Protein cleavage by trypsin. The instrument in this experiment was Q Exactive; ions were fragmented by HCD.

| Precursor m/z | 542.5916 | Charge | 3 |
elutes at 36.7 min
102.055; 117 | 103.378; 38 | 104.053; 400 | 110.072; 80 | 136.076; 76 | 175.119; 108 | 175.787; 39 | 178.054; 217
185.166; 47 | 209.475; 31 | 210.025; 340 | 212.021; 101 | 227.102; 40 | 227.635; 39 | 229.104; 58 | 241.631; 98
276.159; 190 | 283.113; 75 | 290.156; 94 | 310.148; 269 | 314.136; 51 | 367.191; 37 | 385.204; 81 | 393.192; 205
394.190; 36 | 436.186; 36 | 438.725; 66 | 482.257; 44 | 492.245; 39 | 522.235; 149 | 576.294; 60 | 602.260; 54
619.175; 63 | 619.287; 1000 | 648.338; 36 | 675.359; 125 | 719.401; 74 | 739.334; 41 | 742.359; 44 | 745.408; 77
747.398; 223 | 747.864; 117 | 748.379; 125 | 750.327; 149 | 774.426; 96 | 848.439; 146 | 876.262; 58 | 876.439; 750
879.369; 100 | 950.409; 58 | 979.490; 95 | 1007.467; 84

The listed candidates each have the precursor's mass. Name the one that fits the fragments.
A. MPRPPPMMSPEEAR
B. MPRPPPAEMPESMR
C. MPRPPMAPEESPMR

The answer is B. b and y ion matches: 8 for A, 17 for B and 10 for C.

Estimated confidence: near certain, 99%
Interpreted peaks: 619.287 [y5], 876.439 [b8], 104.053 [immonium M], 310.148 [y5++], 747.398 [b7], 393.192 [y3], 750.327 [y6], 522.235 [y4], 747.864 [y13++], 102.055 [immonium E], 175.119 [y1], 879.369 [y7], 241.631 [b4++], 290.156 [b5++], 385.204 [b3], 719.401 [a7], 438.725 [b8++], 229.104 [b2], 950.409 [y8], 602.260 [y5-NH3], 314.136 [int. PES], 482.257 [b4], 227.102 [int. PE], 492.245 [int. PPPAE], 367.191 [b3-H2O]